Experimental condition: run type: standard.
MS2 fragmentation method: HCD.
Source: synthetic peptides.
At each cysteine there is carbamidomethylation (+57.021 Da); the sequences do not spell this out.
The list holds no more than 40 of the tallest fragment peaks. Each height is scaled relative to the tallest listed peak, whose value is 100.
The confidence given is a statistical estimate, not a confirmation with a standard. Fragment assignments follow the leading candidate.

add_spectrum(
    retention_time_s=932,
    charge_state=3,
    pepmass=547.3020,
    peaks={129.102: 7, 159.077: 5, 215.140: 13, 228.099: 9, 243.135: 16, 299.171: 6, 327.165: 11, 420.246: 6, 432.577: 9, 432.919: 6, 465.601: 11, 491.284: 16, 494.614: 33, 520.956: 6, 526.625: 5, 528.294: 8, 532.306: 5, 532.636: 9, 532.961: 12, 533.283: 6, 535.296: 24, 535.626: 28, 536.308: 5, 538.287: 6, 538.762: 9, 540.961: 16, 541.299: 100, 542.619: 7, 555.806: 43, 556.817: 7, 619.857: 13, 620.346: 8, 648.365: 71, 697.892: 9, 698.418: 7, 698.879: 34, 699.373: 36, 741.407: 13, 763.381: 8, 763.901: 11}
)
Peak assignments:
* 159.077 = b2
* 228.099 = b3-H2O
* 327.165 = b4-H2O
* 420.246 = y7++
* 465.601 = y13+++
* 491.284 = y9++
* 494.614 = y14+++
* 528.294 = y15+++
* 541.299 = precursor-H2O+++
* 555.806 = y10++
* 619.857 = y11++
* 648.365 = y12++
* 697.892 = y13++
* 741.407 = y14++
Rank 1: GTSVGKEAAPSQVRPR
Match confidence: probable, 90%
Precursor mass error: +2.4 ppm | Backbone bonds with an ion: 8 of 15 | Neutral mass: 1638.884 Da